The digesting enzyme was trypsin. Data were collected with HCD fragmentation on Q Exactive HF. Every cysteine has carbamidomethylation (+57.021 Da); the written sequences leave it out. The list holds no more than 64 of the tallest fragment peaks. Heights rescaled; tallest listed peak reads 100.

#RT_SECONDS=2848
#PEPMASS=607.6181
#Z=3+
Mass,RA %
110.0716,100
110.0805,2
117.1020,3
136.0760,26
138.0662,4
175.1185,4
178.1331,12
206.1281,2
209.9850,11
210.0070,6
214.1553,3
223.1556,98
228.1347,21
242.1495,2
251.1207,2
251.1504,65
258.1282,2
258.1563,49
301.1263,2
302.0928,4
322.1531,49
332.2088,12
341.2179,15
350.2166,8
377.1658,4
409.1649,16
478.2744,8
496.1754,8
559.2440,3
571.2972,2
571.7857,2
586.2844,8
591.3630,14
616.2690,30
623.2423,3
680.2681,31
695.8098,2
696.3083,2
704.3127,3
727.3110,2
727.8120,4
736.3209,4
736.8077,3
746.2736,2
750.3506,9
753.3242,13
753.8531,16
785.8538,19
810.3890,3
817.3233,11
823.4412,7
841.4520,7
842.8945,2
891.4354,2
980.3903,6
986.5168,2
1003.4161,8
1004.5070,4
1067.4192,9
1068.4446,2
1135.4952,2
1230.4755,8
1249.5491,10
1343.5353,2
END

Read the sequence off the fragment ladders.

The precursor appears at m/z 607.6181 with charge 3+; its neutral mass is 1819.832 Da.

y series read C-terminus first; origin at water plus a proton (19.018):
y1 175.1185: +156.1007 = R
y2 322.1531: +147.0346 = M(+15.99)
y? 623.2423: +301.0892 = a gap (could be D + W, in either order)
y? 680.2681: +57.0258 = G
y? 817.3233: +137.0552 = H
y? 980.3903: +163.0670 = Y
y? 1067.4192: +87.0289 = S
y? 1230.4755: +163.0563 = Y
From the last y ion to the whole peptide (MH+): 590.36 = a gap, left open

b series, read from the N-terminus, beginning at a proton (1.007):
b2 251.1504: +250.1431 = a gap (could be H + L/I, in either order)
b3 350.2166: +99.0662 = V
b4 478.2744: +128.0578 = Q
b5 591.3630: +113.0886 = L/I
b7 841.4520: +250.0890 = a gap (could be S + Y, in either order)
b8 1004.5070: +163.0550 = Y

Reading, N- to C-terminus: {250.1431}VQLYSYHG{301.0892}M[Oxidation]R (unresolved stretches are given as masses). Mass does not tell L from I, so L stands for either.

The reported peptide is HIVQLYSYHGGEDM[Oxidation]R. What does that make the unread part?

The gap of 250.1431 is HI, calculated 250.143.
The gap of 301.0892 is GED, calculated 301.091.
Its calculated mass is 1819.831 Da, and the precursor gives 1819.832.

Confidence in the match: 99%
Identified fragments: immonium H = 110.0716, immonium Y = 136.0760, y1 = 175.1185, internal-QL-CO = 214.1553, a2 = 223.1556, internal-VQ = 228.1347, internal-QL = 242.1495, b2 = 251.1504, y2-CH4SO = 258.1563, internal-YH = 301.1263, y2 = 322.1531, b3-H2O = 332.2088, internal-IVQ = 341.2179, b3 = 350.2166, y7-CH4SO(2+) = 377.1658, y7(2+) = 409.1649, b4 = 478.2744, y5-CH4SO = 559.2440, b9(2+) = 571.2972, prec-CH4SO(3+) = 586.2844, b5 = 591.3630, y6-CH4SO = 616.2690, y5 = 623.2423, y6 = 680.2681, y12-CH4SO(2+) = 704.3127, y12-H2O(2+) = 727.3110, y12-NH3(2+) = 727.8120, y12(2+) = 736.3209, b13(2+) = 750.3506, y7-CH4SO = 753.3242, y13-CH4SO(2+) = 753.8531, y13(2+) = 785.8538, y7 = 817.3233, b7-H2O = 823.4412, b7 = 841.4520, y8 = 980.3903, b8-H2O = 986.5168, y9-CH4SO = 1003.4161, b8 = 1004.5070, y9 = 1067.4192, y10 = 1230.4755